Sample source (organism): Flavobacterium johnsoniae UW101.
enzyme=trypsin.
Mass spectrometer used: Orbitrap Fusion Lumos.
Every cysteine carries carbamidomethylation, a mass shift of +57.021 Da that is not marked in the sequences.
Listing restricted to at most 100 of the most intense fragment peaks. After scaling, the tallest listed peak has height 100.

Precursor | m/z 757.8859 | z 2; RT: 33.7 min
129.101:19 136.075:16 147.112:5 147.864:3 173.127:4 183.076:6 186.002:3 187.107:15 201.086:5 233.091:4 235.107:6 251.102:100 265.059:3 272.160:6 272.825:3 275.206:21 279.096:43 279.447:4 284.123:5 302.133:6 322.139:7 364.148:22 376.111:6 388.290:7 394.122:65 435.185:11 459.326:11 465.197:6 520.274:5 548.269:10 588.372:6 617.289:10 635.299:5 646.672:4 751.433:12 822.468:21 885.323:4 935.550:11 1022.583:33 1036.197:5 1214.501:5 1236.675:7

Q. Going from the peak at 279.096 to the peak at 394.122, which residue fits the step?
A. The two peaks differ by 115.026; this matches aspartate (D), residue mass 115.027.

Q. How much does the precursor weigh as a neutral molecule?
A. With 1.00728 as the proton mass, (m/z − 1.00728) × 2 = 1513.757 Da.

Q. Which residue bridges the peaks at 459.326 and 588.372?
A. Here the gap is 129.046, a match for glutamate (E) with its residue mass of 129.043.

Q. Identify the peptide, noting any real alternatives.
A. DYDVSLAYEAIKK - confident, 99%

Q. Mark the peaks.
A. y1 at 147.11, y2 at 275.21, y3 at 388.29, y4 at 459.33, y5 at 588.37, y6 at 751.43, y7 at 822.47, y8 at 935.55, y9 at 1022.58, y11 at 1236.68, b2 at 279.10, b3 at 394.12, y1-H2O at 129.10, b3-H2O at 376.11, a2 at 251.10, int(EA-H2O) at 183.08, int(VS) at 187.11, int(EA) at 201.09, int(AY) at 235.11, int(SLA) at 272.16, int(DVS-H2O) at 284.12, int(DVS) at 302.13, int(AYE) at 364.15, int(AYEA) at 435.19, int(YDVS) at 465.20, imm(Y) at 136.08